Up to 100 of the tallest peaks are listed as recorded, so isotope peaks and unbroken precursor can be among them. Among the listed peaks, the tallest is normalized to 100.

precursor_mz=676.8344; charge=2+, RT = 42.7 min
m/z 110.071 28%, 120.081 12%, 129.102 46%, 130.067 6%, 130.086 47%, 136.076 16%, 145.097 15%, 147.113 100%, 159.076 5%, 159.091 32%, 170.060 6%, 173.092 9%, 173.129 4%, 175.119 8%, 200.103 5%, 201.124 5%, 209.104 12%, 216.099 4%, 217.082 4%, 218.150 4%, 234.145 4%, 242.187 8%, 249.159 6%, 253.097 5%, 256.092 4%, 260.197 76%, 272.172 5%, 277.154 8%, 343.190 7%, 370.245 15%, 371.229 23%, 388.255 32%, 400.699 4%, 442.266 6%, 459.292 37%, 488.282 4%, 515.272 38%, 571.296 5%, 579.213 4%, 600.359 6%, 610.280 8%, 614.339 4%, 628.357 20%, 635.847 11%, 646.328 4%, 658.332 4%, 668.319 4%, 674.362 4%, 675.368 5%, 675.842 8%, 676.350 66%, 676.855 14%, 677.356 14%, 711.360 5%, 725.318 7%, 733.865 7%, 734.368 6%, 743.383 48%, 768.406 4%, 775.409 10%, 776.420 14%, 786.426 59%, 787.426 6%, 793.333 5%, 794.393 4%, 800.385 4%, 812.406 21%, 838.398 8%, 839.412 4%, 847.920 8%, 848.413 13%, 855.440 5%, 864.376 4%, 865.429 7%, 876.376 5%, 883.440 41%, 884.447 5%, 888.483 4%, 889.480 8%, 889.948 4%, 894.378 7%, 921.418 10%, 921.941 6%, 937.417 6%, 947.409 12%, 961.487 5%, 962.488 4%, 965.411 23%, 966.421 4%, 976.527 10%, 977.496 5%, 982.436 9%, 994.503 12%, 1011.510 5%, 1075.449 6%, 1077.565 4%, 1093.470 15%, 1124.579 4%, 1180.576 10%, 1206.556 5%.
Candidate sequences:
  TAWRLDC(+47.98)AQLK [90%]
PTMs: trioxidation on C7 | Mass error: -0.9 ppm | Matched intensity: 54% | Backbone bonds with an ion: 9 of 10 | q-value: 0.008 | Residues whose order the peaks leave open: T1-A2
Peak identities:
- 129.102: y1-H2O
- 130.086: y1-NH3
- 145.097: a2
- 147.113: y1
- 159.091: Imm-W
- 173.092: b2
- 200.103: internal AQ
- 242.187: y2-H2O
- 260.197: y2
- 343.190: internal WR
- 370.245: y3-H2O
- 371.229: y3-NH3
- 388.255: y3
- 442.266: y4-NH3
- 459.292: y4
- 515.272: b4
- 571.296: internal WRLD
- 600.359: a5
- 610.280: y5
- 628.357: b5
- 668.319: parent-NH3++
- 725.318: y6
- 743.383: b6
- 838.398: y7
- 876.376: b7-H2O
- 894.378: b7
- 937.417: a8
- 947.409: b8-H2O
- 965.411: b8
- 966.421: b8 isotope
- 994.503: y8
- 1093.470: b9
- 1180.576: y9
- 1206.556: b10

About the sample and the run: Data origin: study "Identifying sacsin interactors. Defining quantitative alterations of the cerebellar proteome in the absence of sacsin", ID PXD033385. The study covers Homo sapiens and Mus musculus. Sample details: strain: C57BL/6; material: cerebellum; genotype: wild type; extract: whole tissue lysate (8 M urea); method: Orbitrap Exploris 480. Digestion of the proteins employed trypsin. Fragmentation = HCD.